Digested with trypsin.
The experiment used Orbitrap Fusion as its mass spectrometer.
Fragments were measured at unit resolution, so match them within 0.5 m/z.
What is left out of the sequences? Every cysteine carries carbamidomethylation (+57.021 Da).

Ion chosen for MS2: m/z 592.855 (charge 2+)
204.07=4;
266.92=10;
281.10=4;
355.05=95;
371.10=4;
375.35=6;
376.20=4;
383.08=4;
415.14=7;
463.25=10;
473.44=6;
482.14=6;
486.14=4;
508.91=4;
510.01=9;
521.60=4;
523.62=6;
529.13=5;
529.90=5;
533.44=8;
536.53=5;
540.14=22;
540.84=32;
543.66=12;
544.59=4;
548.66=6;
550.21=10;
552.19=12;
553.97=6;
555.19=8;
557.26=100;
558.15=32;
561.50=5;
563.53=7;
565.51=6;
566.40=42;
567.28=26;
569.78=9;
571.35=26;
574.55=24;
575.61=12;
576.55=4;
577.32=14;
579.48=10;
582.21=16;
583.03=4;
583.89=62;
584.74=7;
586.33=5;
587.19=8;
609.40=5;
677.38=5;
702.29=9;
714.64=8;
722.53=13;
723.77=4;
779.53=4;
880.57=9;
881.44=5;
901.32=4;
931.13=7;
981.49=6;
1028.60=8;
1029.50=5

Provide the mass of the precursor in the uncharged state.
M = (m/z − 1.00728) × 2 = 1183.695 Da.

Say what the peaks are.
204.07 = y2, 463.25 = y5, 1028.60 = y10, 609.40 = b5, 722.53 = b6, 880.57 = b8, 981.49 = b9, 355.05 = a3, 583.89 = precursor-H2O²⁺, 881.44 = b8+i, 1029.50 = y10+i

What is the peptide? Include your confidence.
RPELIISATGK (confidence 0.99)

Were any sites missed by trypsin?
No missed sites.

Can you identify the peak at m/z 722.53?
m/z 722.53 is identified as b6, representing the first 6 residues (RPELII), charge 1+.

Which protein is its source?
Diol dehydratase small subunit (pduE, A0AAC9QT38), residues 45 to 55.

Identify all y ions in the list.
y2, y5 and y10.